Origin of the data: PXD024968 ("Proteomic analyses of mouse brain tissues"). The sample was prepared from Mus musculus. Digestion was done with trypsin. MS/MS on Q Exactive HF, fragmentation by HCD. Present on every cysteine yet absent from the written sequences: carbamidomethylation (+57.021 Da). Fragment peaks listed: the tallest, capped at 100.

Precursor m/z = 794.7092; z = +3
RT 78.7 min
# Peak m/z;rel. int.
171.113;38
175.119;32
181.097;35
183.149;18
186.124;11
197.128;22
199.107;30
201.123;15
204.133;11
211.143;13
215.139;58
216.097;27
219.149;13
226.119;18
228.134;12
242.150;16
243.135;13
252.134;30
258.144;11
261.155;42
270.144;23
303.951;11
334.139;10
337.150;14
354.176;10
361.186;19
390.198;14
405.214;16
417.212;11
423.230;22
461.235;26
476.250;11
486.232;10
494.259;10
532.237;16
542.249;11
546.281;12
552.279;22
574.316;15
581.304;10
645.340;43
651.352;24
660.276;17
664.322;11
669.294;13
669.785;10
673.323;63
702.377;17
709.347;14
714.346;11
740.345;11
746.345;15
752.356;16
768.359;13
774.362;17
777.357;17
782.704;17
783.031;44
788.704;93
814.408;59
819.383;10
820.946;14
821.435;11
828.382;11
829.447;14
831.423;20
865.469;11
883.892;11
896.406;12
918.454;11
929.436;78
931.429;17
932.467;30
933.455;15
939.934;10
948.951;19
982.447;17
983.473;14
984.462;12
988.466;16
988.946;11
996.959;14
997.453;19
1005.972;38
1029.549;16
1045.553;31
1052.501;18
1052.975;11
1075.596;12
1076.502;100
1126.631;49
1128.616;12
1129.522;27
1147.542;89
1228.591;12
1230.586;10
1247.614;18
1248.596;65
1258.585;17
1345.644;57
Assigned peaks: [(204.133, "y2 +GK"), (261.155, "y3 +G"), (390.198, "y4 +E"), (461.235, "y5 +A"), (574.316, "y6 +I"), (702.377, "y7 +Q"), (831.423, "y8 +E"), (932.467, "y9 +T"), (1045.553, "y10 +L"), (1247.614, "y12 +SD"), (828.382, "y15++ +QE(+37.95)I"), (948.951, "y17++ +LQ"), (1005.972, "y18++ +N"), (486.232, "b4"), (669.294, "b11++"), (996.959, "b17++"), (186.124, "y2-H2O"), (814.408, "y8-NH3"), (1230.586, "y12-NH3"), (819.383, "y15-H2O++"), (883.892, "y16-NH3++"), (939.934, "y17-H2O++"), (997.453, "y18-NH3++"), (354.176, "b3-H2O"), (581.304, "b5-H2O"), (660.276, "b11-H2O++"), (896.406, "b15-NH3++"), (988.466, "b17-NH3++"), (1052.975, "b18-NH3++"), (216.097, "a2"), (788.704, "prec-H2O+++")]
Peptide candidates:
1. ENKNLQQEISDLTEQIAEGGK and a calcium ion in place of two protons (+37.947 Da), position not fixed by the fragments	strong
Neutral mass: 2381.106 Da